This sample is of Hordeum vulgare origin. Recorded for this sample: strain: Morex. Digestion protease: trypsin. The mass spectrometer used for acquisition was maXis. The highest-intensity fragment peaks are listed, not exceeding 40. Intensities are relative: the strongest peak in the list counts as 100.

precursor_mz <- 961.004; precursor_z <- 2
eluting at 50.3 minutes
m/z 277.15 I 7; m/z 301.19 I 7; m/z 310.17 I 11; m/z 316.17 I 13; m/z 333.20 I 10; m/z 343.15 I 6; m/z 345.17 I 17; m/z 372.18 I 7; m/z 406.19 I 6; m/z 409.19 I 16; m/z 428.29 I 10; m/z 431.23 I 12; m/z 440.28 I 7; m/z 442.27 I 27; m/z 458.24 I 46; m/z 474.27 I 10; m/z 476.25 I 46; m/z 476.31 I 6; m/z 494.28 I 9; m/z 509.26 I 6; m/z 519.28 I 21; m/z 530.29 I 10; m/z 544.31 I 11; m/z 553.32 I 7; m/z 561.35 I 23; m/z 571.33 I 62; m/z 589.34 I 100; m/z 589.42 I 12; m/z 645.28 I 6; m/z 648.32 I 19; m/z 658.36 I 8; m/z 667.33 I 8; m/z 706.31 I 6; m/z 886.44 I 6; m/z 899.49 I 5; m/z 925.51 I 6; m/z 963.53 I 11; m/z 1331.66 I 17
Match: IFGGTIPGTVSDKEWWK
Confidence: probable
Chemical formula: C91H133N21O25 | Theoretical neutral mass: 1919.9781 Da | Matched intensity: 51% | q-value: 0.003 | Species: Hordeum vulgare | Measured neutral mass: 1919.993 Da
Peaks accounted for:
ion	m/z
y2-NH3	316.17
b5-H2O	458.24
b5	476.25
y3	519.28
b6-H2O	571.33
b6	589.34
y4	648.32
b10-H2O	925.51